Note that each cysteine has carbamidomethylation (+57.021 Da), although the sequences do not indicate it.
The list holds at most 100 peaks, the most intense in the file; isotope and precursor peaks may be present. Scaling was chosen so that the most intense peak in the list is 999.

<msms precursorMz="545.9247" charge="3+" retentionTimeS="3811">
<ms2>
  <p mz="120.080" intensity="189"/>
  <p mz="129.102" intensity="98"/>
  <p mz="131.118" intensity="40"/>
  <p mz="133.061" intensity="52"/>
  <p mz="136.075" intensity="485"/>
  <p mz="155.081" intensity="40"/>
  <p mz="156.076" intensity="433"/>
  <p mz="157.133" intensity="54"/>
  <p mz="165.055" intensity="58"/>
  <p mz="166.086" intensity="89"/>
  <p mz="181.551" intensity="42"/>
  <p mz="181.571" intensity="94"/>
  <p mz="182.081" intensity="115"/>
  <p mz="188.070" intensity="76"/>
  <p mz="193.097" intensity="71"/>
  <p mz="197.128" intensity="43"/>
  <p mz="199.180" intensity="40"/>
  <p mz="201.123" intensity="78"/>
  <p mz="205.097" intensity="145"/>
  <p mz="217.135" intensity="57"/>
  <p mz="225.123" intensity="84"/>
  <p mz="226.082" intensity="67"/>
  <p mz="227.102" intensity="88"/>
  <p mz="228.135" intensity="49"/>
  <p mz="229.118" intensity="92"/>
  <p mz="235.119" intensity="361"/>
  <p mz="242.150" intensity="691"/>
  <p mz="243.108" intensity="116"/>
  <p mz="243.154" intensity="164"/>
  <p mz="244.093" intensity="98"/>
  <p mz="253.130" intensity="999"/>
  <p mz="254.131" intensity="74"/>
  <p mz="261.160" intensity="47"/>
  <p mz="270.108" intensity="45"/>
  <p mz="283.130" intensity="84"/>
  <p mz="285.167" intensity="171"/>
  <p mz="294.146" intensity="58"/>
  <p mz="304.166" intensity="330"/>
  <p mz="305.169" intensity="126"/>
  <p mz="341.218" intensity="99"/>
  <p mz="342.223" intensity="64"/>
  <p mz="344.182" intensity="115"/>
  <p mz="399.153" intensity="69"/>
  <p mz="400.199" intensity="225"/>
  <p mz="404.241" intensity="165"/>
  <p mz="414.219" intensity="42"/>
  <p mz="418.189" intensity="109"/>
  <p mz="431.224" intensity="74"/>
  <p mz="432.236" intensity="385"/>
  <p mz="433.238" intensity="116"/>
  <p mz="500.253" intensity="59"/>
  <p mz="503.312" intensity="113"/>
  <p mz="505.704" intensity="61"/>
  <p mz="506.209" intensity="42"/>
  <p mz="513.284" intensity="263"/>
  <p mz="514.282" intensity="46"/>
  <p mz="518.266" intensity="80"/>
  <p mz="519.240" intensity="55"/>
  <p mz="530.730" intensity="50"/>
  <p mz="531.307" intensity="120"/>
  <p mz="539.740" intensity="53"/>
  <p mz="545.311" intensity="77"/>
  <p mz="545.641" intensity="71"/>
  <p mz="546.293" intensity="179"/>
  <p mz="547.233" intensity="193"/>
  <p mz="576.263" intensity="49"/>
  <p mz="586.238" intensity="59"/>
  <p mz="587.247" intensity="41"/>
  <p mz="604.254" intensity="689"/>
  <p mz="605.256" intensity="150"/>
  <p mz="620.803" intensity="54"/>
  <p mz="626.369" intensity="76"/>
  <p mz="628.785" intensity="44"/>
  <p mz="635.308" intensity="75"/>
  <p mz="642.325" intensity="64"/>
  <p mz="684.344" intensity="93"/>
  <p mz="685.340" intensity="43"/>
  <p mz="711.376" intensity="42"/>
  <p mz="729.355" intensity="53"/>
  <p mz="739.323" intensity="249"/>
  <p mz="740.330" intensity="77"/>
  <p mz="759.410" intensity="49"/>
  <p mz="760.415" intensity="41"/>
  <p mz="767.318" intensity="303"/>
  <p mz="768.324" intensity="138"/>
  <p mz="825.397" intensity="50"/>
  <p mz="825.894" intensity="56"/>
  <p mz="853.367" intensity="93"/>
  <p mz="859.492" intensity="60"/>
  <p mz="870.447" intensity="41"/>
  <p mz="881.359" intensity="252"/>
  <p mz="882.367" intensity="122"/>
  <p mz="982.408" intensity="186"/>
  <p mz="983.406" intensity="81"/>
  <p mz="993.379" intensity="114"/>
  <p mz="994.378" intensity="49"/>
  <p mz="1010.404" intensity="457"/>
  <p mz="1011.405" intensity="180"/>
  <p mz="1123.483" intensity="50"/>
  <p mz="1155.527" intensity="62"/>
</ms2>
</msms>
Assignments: y1 +H = 156.076, y2 +P = 253.130, y3 +F = 400.199, y4 +I = 513.284, y5 +I = 626.369, b3 +RTC = 418.189, b5 +EG = 604.254, b6 +Y = 767.318, b7 +N = 881.359, b8 +E = 1010.404, b8^2+ = 505.704, b9 +I = 1123.483, y2-H2O = 235.119, b5-H2O = 586.238, b8-NH3 = 993.379, a6 = 739.323, a7 = 853.367, a8 = 982.408, NE-H2O internal = 226.082, NE internal = 244.093, IF internal = 261.160, imm F = 120.080, imm Y = 136.075, y2 M+1 = 254.131, b8^2+ M+1 = 506.209, b5 M+1 = 605.256, a6 M+1 = 740.330, b6 M+1 = 768.324, b7 M+1 = 882.367, a8 M+1 = 983.406, b8-NH3 M+1 = 994.378, b8 M+1 = 1011.405
Shortlist:
1. RTCEGYNEIIFPH | 0.99
Modifications: only the fixed ones
Theoretical neutral mass: 1634.7511 Da
Precursor error: +0.7 ppm
Intensity explained: 51%
Cleavages seen: 9 of 12
From protein: Sorting nexin-27 (SNX27, Q96L92)
Protein's organism: Homo sapiens
Neutral mass: 1634.752 Da
Stretches of unproven order: R1-C3, E4-G5

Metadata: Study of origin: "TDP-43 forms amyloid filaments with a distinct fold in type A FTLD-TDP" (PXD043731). Species of origin: Homo sapiens. Proteolysis: chymotrypsin. Instrument and fragmentation method: Orbitrap Eclipse, HCD.